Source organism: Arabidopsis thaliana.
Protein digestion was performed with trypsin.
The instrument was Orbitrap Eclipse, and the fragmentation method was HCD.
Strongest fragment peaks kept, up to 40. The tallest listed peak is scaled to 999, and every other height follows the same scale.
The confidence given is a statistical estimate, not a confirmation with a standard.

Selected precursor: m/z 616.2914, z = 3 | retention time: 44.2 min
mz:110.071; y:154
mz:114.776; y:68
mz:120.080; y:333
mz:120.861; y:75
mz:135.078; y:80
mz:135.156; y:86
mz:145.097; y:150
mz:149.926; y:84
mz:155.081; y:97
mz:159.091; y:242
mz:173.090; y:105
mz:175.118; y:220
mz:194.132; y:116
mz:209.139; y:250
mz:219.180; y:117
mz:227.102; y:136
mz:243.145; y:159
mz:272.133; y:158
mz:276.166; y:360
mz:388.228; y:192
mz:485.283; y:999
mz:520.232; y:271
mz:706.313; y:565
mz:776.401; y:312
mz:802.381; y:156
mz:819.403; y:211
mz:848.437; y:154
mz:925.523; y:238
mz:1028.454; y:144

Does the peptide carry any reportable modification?
None to report.

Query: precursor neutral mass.
The m/z less the proton mass (1.00728), all multiplied by 3, is 1845.852 Da.

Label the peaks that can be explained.
175.118 y(1)+ +R, 276.166 y(2)+ +T, 520.232 y(4)+ +ED, 706.313 y(5)+ +W, 819.403 y(6)+ +I, 272.133 b(4)++, 802.381 b(7)+ +TTG, 1028.454 b(9)+ +PE, 110.071 Imm-H, 159.091 Imm-W

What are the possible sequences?
IHYETTGPEIWEDTR
Confidence in the match: very high

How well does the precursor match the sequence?
Taking 616.2917 as the calculated m/z, the error equals -0.5 ppm.

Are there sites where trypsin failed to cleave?
Zero missed sites.

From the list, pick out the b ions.
b4, b7 and b9.

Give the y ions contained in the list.
y1, y2, y4, y5 and y6.